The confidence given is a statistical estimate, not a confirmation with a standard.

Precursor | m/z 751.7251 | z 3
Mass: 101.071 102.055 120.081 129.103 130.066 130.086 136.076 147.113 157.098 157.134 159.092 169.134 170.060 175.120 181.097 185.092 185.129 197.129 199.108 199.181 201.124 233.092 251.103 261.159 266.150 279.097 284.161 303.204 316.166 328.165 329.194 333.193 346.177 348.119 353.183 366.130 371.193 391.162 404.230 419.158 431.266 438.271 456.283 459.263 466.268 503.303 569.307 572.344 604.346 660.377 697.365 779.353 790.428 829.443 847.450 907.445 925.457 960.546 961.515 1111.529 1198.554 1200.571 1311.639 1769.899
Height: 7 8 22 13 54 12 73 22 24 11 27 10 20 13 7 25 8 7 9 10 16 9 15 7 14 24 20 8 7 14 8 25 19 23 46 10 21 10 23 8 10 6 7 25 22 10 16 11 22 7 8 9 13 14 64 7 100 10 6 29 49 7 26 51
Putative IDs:
- SPVSIPTFLLSGEPMQHEGVK (prob. 0.99)
Chemical formula: C101H161N25O31S; Error: +1.0 ppm; Intensity explained: 56%; Cleavages seen: 13 of 20; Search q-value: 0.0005; Protein match: Mitochondrial RNA binding protein (Tb08.26A17.830, D6XL11); Protein positions: 251-271; Observed mass: 2252.153 Da; Stretches of unproven order: S1-P2, P6-F8, G12-E13, P14-M15, H17-E18, G19-V20
Assignments:
925.457,y8
1769.899,y16
1198.554,y11
353.183,b4-H2O
1111.529,y10
1311.639,y12
185.092,b2
459.263,int IPTF
157.098,a2
147.113,y1
466.268,b5-H2O
120.081,Imm-F
371.193,b4
284.161,b3
346.177,int PTF
201.124,int SI
569.307,y5
266.150,b3-H2O
328.165,int PTF-H2O
829.443,b8
129.103,y1-H2O
130.086,y1-NH3
572.344,int PTFLL
169.134,int PV-CO
199.108,int PT
303.204,y3
102.055,Imm-E
697.365,y6
197.129,int PV
907.445,y8-H2O
181.097,int PT-H2O
101.071,Imm-Q
261.159,int FL

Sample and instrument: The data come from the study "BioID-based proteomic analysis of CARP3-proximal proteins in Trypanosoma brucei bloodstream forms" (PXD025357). The specimen is from Trypanosoma brucei. Sample details: material: cells; time: bloodstream form. The digest was prepared with trypsin. The instrument used was Q Exactive. Fragment peaks have been charge-reduced to 1+ wherever their charge could be determined.